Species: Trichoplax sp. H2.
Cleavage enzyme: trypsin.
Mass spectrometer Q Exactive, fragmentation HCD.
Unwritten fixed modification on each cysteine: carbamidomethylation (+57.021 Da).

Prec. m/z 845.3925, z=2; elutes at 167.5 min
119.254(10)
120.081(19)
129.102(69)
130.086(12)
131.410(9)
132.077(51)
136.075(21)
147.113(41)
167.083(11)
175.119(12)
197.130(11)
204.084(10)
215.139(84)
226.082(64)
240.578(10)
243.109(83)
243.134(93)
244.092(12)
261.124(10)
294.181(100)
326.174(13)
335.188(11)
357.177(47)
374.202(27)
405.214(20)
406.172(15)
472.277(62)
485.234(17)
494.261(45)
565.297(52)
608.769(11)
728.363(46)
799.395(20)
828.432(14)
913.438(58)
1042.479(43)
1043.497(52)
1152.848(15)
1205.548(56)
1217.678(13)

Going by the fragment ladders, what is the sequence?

Given a precursor m/z of 845.3925 and a charge of 2+, the neutral mass equals 1688.770 Da.

Reading the y ions from the C-terminus, with water plus a proton (19.018) as the start:
y1 147.113: +128.095 = K
y2 294.181: +147.068 = F
y4 494.261: +200.080 = a gap that may be A + E (this step gives no order)
y5 565.297: +71.036 = A
y6 728.363: +163.066 = Y
y7 799.395: +71.032 = A
y8 913.438: +114.043 = N
y9 1042.479: +129.041 = E
y10 1205.548: +163.069 = Y
From the last y ion to the intact peptide (MH+): 484.23 = a gap, not read here

The b-ion series, read from the N-terminus, with a start of 1.007 (one proton):
b2 243.134: +242.127 = a gap that may be E + L/I, or K + N (this step gives no order)
b3 357.177: +114.043 = N
b4 485.234: +128.057 = Q

What the steps support is [242.127 Da]NQYENAYA[200.080 Da]FK; they leave the rest open.

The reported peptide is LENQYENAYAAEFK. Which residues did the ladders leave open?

LE accounts for the 242.127 gap (calc. 242.127).
AE accounts for the 200.080 gap (calc. 200.080).
The whole peptide comes to 1688.768 Da, against 1688.770 measured.

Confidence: almost certain
Peak annotations:
m/z 120.081: immonium F
m/z 129.102: y(1)-H2O
m/z 130.086: y(1)-NH3
m/z 136.075: immonium Y
m/z 147.113: y(1)
m/z 215.139: a(2)
m/z 226.082: internal EN-H2O
m/z 243.109: internal NQ
m/z 243.134: b(2)
m/z 244.092: internal EN
m/z 294.181: y(2)
m/z 357.177: b(3)
m/z 405.214: y(3)-H2O
m/z 406.172: internal NQY
m/z 485.234: b(4)
m/z 494.261: y(4)
m/z 565.297: y(5)
m/z 728.363: y(6)
m/z 799.395: y(7)
m/z 913.438: y(8)
m/z 1042.479: y(9)
m/z 1205.548: y(10)